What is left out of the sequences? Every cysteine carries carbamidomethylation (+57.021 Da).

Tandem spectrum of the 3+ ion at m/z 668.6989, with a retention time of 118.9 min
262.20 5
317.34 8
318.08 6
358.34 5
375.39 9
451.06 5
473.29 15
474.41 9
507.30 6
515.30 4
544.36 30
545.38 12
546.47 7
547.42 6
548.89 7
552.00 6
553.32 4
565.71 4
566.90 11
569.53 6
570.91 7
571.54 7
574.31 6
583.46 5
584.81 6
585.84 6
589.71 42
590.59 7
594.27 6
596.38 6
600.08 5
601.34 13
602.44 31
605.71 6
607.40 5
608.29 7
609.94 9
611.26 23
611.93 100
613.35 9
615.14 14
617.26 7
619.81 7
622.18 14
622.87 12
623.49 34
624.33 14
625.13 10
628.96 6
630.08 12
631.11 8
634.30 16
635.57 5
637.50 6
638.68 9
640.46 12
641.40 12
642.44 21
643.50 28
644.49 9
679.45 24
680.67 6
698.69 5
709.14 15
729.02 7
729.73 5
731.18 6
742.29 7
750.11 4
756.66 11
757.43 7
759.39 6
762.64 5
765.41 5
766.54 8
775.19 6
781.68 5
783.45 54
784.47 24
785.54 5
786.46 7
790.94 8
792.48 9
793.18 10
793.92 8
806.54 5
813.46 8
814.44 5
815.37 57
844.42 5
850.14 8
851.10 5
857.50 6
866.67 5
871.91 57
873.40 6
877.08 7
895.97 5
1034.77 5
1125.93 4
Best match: unknown
Measured neutral mass: 2003.075 Da

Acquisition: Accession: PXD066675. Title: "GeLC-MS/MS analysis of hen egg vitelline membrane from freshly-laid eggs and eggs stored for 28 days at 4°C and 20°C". The material is from Gallus gallus. Experimental condition: strain: Lohmann Tradition laying hens; material: egg vitelline membrane; time: 28 days storage; treatment: storage at 20 °C. Protease: trypsin. The instrument used was LTQ Orbitrap Velos. MS2 resolution: low (0.5 m/z tolerance).